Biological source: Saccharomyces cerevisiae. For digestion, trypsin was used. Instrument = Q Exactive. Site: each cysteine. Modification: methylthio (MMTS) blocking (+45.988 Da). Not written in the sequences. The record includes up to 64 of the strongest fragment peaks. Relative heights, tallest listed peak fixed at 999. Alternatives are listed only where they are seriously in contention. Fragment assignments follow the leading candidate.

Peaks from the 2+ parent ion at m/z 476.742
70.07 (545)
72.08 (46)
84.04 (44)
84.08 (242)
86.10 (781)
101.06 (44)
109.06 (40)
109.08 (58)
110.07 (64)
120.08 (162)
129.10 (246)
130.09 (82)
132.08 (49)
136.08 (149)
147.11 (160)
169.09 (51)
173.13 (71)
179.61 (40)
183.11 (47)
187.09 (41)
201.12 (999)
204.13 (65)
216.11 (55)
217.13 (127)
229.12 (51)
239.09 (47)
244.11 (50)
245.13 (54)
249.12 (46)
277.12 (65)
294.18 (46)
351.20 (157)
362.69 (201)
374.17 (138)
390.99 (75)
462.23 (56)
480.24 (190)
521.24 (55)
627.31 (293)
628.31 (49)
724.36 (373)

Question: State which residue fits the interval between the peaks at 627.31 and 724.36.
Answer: Here the gap is 97.05, a match for proline (P) with its residue mass of 97.05.

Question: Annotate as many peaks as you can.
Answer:
ion	m/z
y1 +K	147.11
y2 +G	204.13
y3 +F	351.20
y4 +E	480.24
y5 +F	627.31
y6 +P	724.36
y6^2+	362.69
b2 +DL	229.12
y1-H2O	129.10
y1-NH3	130.09
y4-H2O	462.23
a2	201.12
internal-PF-CO	217.13
internal-PF	245.13
internal-FE-CO	249.12
internal-FE	277.12
internal-PFE	374.17
internal-PFEF	521.24
immonium P	70.07
immonium E-H2O	84.04
immonium K-NH3	84.08
immonium L/I	86.10
immonium F	120.08

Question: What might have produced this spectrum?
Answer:
1. DLPFEFGK (very strong)

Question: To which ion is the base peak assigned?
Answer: mz=201.12; ion=a2; description=the first 2 residues (DL), charge 1+, minus CO